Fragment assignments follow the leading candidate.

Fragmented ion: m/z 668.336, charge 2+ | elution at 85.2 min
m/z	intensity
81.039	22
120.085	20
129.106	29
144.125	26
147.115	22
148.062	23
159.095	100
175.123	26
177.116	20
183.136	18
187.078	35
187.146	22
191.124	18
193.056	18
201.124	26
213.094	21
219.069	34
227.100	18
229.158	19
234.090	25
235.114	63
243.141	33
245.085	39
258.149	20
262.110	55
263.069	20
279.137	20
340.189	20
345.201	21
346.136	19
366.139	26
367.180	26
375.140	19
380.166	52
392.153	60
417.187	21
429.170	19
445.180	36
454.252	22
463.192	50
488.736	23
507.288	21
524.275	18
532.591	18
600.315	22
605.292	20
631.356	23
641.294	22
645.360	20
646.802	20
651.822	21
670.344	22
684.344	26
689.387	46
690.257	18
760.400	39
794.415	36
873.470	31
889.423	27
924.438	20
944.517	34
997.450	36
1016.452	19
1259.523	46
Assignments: 175.123 [y1 +R], 645.360 [y5], 760.400 [y6 +D], 873.470 [y7 +L], 944.517 [y8 +A], 392.153 [b3 +FDE], 463.192 [b4 +A], 445.180 [b4-H2O], 120.085 [a1], 235.114 [a2]
Best match: FDEALDELDLR
Match confidence: 99%
Modified residues: none
Molecular formula: C58H90N14O22
Cleavages seen: 5 of 10

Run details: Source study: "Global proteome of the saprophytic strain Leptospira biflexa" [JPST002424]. The sample: organism: Leptospira biflexa; strain: serovar Patoc strain Patoc 1 (Paris); fraction: gel section 9. Cleavage enzyme: trypsin. Source instrument: Q Exactive.